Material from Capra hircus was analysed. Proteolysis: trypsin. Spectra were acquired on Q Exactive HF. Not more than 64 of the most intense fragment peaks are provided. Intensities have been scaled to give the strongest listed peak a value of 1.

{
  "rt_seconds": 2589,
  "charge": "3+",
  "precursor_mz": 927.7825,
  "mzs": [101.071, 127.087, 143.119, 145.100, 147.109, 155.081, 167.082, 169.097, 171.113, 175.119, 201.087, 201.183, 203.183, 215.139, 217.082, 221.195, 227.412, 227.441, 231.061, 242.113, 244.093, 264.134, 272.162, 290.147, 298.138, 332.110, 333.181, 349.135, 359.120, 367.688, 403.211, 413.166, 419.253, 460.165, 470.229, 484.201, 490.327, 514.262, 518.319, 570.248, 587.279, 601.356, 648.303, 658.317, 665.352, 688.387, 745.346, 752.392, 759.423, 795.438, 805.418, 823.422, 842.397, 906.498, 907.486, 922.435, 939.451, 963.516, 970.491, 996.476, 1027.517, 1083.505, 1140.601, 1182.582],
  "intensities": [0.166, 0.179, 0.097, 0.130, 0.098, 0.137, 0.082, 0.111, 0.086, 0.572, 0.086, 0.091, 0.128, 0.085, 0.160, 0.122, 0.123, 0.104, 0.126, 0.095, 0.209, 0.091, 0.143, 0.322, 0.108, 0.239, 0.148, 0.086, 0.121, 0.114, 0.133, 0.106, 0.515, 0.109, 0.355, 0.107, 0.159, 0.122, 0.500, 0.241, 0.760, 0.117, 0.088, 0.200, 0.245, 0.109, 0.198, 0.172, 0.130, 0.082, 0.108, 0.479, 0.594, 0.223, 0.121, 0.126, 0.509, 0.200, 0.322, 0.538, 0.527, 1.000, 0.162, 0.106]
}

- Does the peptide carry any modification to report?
  Yes, it bears an iTRAQ 8-plex tag on the N-terminus and oxidation on M3.

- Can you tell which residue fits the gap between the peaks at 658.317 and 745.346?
  The gap amounts to 87.029; the matching residue is serine (S) at residue mass 87.032.

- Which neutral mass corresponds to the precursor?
  (m/z − 1.00728) × 3 = 2780.326 Da.

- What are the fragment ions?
  175.119 (y1 +R), 290.147 (y2 +D), 587.279 (y5 +PAE), 658.317 (y6 +A), 745.346 (y7 +S), 842.397 (y8 +P), 939.451 (y9 +P), 470.229 (y9++), 996.476 (y10 +G), 1083.505 (y11 +S), 1182.582 (y12 +V), 419.253 (b1 +[+304.2054]-N), 518.319 (b2 +V), 665.352 (b3 +M[+15.9949]), 752.392 (b4 +S), 823.422 (b5 +A), 970.491 (b6 +F), 1027.517 (b7 +G), 1140.601 (b8 +L), 570.248 (y5-NH3), 922.435 (y9-NH3), 601.356 (b3-CH4SO), 805.418 (b5-H2O), 906.498 (b6-CH4SO), 963.516 (b7-CH4SO), 490.327 (a2), 795.438 (a5), 127.087 (int. GP-CO), 143.119 (int. GL-CO), 155.081 (int. GP), 169.097 (int. AP), 171.113 (int. GL), 201.087 (int. AE), 215.139 (int. LT), 217.082 (int. TD), 231.061 (int. DD), 242.113 (int. SGP), 244.093 (int. DQ), 272.162 (int. GLT), 298.138 (int. PAE), 332.110 (int. TDD), 359.120 (int. DDQ), 413.166 (int. PAED), 460.165 (int. TDDQ), 101.071 (Imm-Q)

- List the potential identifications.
  [+304.2054]-NVM[+15.9949]SAFGLTDDQVSGPPSAPAEDR
Confidence in the match: confident

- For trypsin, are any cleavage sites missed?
  None present.